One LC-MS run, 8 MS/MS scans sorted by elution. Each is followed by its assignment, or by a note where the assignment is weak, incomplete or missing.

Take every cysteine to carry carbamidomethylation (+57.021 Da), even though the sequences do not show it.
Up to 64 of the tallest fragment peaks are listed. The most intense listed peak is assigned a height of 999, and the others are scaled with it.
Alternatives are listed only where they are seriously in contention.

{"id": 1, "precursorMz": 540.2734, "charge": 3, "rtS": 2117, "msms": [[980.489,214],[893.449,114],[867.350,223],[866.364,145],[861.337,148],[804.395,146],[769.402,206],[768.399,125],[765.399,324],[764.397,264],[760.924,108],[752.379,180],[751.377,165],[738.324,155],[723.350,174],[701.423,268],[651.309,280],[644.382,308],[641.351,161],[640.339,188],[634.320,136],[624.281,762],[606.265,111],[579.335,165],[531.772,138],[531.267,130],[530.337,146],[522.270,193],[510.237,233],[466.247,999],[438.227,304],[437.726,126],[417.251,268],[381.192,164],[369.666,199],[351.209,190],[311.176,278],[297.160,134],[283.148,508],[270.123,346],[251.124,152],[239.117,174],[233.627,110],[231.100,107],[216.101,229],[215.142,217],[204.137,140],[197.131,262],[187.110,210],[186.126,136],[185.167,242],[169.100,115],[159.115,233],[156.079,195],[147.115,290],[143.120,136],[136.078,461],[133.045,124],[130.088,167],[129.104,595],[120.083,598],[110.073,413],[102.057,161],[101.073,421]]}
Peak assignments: 156.079 y1, 270.123 y2, 466.247 y4, 233.627 y4^2, 579.335 y5, 239.117 b2, 381.192 b4, 510.237 b5, 624.281 b6, 723.350 b7, 606.265 b6-H2O, 311.176 internal PVN, 102.057 imm. E, 110.073 imm. H
Proposed peptide: HTAAENVSTEIPVNH
Match probability: 0.99
Also possible: none in contention

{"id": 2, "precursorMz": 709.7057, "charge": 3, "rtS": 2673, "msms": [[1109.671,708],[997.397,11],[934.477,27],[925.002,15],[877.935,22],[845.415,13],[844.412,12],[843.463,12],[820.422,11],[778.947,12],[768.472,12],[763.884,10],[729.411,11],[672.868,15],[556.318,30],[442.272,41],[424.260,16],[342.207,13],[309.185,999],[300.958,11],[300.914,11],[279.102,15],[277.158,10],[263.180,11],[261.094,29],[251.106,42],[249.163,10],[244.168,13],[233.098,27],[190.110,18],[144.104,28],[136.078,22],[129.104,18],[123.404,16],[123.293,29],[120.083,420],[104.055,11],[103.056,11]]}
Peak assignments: 672.868 y13^2, 729.411 y14^2, 778.947 y15^2, 843.463 y16^2, 925.002 y17^2, 279.102 b2, 129.104 y1-H2O, 261.094 b2-H2O, 251.106 a2, 136.078 imm. Y
Proposed peptide: DYYEVLGVAKDANDADIKK
Match probability: 0.90
Also possible: none in contention

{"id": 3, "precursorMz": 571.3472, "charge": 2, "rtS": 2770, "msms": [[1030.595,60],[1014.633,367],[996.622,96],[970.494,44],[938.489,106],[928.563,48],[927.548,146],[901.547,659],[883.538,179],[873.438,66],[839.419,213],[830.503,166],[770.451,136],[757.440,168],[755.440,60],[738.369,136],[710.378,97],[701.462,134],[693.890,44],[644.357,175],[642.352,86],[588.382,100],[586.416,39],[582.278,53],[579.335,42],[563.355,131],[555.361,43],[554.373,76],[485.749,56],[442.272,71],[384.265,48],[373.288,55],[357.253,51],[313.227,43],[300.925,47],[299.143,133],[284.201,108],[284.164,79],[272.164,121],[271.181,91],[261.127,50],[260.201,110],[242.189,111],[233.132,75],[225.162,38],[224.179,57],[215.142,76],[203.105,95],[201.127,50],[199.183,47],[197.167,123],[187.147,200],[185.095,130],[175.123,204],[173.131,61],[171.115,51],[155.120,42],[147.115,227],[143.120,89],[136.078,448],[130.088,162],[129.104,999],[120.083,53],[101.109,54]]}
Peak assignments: 175.123 y1, 644.357 y7, 757.440 y8, 927.548 y10, 215.142 b2, 272.164 b3, 555.361 b6, 187.147 a2
Proposed peptide: TIGIIGGGQLGR
Match probability: 0.90
Also possible: none in contention

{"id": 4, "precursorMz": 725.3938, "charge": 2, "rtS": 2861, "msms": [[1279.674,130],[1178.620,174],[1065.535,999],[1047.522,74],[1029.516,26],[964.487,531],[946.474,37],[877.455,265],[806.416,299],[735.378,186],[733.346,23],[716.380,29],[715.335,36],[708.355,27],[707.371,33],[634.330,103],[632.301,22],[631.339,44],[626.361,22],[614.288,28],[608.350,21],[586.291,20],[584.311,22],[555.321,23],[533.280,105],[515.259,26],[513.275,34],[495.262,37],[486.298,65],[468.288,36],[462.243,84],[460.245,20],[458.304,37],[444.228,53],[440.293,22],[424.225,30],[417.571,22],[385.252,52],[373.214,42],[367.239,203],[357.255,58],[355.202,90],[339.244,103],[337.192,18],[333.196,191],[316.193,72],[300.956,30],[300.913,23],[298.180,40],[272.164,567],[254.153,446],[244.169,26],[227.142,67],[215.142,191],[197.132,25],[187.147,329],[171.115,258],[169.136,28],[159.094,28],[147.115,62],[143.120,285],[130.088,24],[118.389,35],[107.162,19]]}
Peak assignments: 147.115 y1, 333.196 y2, 462.243 y3, 533.280 y4, 634.330 y5, 735.378 y6, 806.416 y7, 877.455 y8, 964.487 y9, 1065.535 y10, 1178.620 y11, 1279.674 y12, 171.115 b2, 272.164 b3, 385.252 b4, 486.298 b5, 130.088 y1-NH3, 444.228 y3-H2O, 946.474 y9-H2O, 1047.522 y10-H2O, 631.339 y12-H2O^2, 254.153 b3-H2O, 367.239 b4-H2O, 468.288 b5-H2O, 555.321 b6-H2O, 626.361 b7-H2O, 143.120 a2, 244.169 a3, 357.255 a4, 458.304 a5, 716.380 p-H2O^2, 187.147 internal IT-CO, 197.132 internal IT-H2O, 215.142 internal IT, 298.180 internal TIT-H2O, 316.193 internal TIT, 373.214 internal ITSA, 159.094 imm. W
Proposed peptide: GITITSAATTAEWK
Match probability: 0.99
Also possible: none in contention

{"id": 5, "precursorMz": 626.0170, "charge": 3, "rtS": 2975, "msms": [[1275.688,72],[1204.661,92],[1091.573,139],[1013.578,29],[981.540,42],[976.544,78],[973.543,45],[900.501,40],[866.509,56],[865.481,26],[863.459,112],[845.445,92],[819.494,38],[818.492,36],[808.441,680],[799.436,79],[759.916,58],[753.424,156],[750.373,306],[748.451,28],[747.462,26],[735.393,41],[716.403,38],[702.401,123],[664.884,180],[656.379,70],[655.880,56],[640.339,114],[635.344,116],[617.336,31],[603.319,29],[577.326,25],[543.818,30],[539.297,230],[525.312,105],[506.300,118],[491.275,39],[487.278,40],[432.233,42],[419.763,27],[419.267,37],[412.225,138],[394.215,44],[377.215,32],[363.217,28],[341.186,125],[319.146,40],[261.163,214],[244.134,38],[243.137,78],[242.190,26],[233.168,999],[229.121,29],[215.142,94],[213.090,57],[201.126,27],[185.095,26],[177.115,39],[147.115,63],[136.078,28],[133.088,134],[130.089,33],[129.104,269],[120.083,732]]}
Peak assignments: 147.115 y1, 419.267 y4, 506.300 y5, 635.344 y6, 750.373 y7, 863.459 y8, 432.233 y8^2, 976.544 y9, 1091.573 y10, 1204.661 y11, 1275.688 y12, 702.401 y13^2, 759.916 y14^2, 808.441 y15^2, 539.297 y15^3, 261.163 b2, 900.501 b8, 1013.578 b9, 129.104 y1-H2O, 130.089 y1-NH3, 617.336 y6-H2O, 845.445 y8-H2O, 799.436 y15-H2O^2, 233.168 a2, 185.095 internal PD-CO, 201.126 internal ID-CO, 213.090 internal PD, 229.121 internal ID, 244.134 internal DK, 341.186 internal PDK, 412.225 internal PDKA, 525.312 internal PDKAI, 640.339 internal PDKAID, 120.083 imm. F
Proposed peptide: FLPDKAIDLLDESGSKK
Match probability: 0.99
Also possible: none in contention

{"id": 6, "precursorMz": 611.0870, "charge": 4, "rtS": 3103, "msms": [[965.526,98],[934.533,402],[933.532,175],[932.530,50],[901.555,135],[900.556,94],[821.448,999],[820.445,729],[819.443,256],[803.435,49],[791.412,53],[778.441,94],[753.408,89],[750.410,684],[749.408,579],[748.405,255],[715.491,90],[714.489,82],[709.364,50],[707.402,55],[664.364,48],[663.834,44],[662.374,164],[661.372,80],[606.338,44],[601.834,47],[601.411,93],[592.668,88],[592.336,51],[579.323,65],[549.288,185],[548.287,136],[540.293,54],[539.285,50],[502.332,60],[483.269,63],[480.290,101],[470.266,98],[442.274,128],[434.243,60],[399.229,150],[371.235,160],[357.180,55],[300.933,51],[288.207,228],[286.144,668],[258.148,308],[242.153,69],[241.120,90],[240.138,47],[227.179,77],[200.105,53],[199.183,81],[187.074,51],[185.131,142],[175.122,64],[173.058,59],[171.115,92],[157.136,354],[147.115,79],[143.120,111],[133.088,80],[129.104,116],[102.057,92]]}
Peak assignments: no ion series assigned
Proposed peptide: unidentified

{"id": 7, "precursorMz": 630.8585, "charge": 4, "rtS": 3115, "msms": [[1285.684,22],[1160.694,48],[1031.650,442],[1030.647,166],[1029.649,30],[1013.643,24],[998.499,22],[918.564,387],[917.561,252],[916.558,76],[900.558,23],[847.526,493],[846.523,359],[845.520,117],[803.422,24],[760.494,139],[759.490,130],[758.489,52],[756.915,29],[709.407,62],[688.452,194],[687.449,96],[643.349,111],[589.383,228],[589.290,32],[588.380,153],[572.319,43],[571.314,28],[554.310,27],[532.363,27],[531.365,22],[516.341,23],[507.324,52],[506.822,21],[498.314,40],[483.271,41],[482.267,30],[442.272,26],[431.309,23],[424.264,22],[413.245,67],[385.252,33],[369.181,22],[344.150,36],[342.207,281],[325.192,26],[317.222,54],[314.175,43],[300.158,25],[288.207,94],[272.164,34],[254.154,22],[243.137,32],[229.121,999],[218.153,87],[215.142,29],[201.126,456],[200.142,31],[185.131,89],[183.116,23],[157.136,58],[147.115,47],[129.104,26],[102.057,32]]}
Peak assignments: 288.207 y2, 1285.684 y12, 643.349 y12^2, 756.915 y14^2, 498.314 b5, 709.407 b7, 102.057 imm. E
Proposed peptide: KGVNVPNVSINLPGITEKDAADIR
Match probability: 0.60
Also possible: none in contention
Probable second peptide in the scan: VELASAVGTLVAK, charge 2, m/z 629.38; its peaks: 147.115 y1, 218.153 y2, 229.121 b2, 317.222 y3, 342.207 b3, 413.245 b4, 571.314 b6, 588.380 y6, 687.449 y7, 758.489 y8, 845.520 y9, 916.558 y10, 1029.649 y11

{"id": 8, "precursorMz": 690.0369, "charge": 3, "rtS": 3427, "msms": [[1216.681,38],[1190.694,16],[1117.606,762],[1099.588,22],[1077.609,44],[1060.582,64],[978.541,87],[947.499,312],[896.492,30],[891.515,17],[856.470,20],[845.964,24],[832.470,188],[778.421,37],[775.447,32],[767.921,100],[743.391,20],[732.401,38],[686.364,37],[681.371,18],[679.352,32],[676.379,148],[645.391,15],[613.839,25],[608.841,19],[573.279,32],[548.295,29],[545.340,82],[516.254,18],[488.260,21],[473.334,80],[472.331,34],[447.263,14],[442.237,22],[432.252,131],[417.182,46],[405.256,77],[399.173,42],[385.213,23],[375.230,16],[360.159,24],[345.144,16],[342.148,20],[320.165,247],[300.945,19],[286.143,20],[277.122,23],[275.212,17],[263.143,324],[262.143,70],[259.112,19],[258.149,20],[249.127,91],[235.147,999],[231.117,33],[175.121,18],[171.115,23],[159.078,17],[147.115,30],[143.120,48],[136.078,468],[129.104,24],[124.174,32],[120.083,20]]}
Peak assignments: 147.115 y1, 275.212 y2, 447.263 y4, 679.352 y6, 778.421 y7, 891.515 y8, 978.541 y9, 1077.609 y10, 1190.694 y11, 732.401 y14^2, 767.921 y15^2, 845.964 y17^2, 896.492 y18^2, 277.122 b2, 129.104 y1-H2O, 1060.582 y10-NH3, 259.112 b2-H2O, 360.159 b3-H2O, 417.182 b4-H2O, 516.254 b5-H2O, 249.127 a2, 120.083 imm. F
Proposed peptide: EFTGVASGELVSIVMTGDKK
Match probability: 0.90
Also possible: none in contention
Probable second peptide in the scan: YVGLDGVMLGIDK, charge 2, m/z 690.37; its peaks: 262.143 y2, 263.143 b2, 320.165 b3, 375.230 y3, 432.252 y4, 545.340 y5, 676.379 y6, 775.447 y7, 832.470 y8, 947.499 y9, 1117.606 y11, 1216.681 y12

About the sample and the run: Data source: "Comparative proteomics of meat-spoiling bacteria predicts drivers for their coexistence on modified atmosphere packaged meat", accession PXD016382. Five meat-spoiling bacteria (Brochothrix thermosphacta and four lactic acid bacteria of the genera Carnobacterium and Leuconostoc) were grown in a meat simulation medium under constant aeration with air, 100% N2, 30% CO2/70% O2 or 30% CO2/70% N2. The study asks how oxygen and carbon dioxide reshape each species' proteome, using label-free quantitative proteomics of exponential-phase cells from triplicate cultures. Recorded for this sample: material: bacterial cells; medium: meat simulation medium; time: exponential growth phase. Enzymatic digestion was performed using trypsin. Peptides were fragmented with HCD and the spectra were recorded on Q Exactive HF-X.